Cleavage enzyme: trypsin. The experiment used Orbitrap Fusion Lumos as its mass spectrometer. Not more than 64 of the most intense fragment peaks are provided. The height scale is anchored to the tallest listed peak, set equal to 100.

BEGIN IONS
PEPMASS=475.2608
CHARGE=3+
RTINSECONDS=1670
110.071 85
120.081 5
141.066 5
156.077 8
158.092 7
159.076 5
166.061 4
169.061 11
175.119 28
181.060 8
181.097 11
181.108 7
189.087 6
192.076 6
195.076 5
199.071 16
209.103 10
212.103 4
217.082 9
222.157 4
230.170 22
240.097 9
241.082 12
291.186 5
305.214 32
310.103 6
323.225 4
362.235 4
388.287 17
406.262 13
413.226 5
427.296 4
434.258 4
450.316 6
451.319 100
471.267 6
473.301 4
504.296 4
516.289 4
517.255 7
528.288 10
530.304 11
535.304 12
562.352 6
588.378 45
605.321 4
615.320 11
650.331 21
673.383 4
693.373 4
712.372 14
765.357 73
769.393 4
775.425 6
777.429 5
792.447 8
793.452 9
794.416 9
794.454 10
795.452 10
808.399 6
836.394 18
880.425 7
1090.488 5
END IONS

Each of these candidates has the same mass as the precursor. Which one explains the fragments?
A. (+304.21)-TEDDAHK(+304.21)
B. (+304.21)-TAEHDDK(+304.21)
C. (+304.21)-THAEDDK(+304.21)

A fits best.

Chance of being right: 0.99
Interpreted peaks:
m/z 451.319: y1
m/z 588.378: y2
m/z 406.262: b1
m/z 535.304: b2
m/z 650.331: b3
m/z 765.357: b4
m/z 836.394: b5
m/z 808.399: a5
m/z 181.108: int(AH-28)
m/z 209.103: int(AH)
m/z 110.071: immonium H
m/z 305.214: whole tag